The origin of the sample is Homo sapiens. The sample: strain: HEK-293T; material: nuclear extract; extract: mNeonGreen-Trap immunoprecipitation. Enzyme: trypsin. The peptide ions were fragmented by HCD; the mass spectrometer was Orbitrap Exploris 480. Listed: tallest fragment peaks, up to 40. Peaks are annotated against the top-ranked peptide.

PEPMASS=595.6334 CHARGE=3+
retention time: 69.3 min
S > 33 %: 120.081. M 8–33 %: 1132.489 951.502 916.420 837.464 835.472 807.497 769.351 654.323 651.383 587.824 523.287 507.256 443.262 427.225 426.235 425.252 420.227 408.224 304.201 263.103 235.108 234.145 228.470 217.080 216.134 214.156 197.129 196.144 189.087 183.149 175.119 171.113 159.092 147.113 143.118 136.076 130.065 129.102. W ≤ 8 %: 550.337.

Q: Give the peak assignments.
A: F immonium 120.081 | y1-H2O 129.102 | y1 147.113 | W immonium 159.092 | SE-CO internal 189.087 | VP internal 197.129 | y2-H2O 216.134 | SE internal 217.080 | y2 234.145 | FS internal 235.108 | FD internal 263.103 | y3 420.227 | b4-H2O 425.252 | b4-NH3 426.235 | b4 443.262 | y4 507.256 | b5-NH3 523.287 | y5 654.323 | y6 769.351 | y7 916.420 | y9 1132.489

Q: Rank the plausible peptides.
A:
- QSKVPLSEFDFSWSK [very strong]

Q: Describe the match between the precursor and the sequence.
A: The error is +0.2 ppm, given a calculated m/z of 595.6333.

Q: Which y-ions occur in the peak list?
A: y1, y2, y3, y4, y5, y6, y7 and y9.

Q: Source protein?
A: ATP-dependent RNA helicase DDX18 (DDX18, Q9NVP1), residues 543 to 557.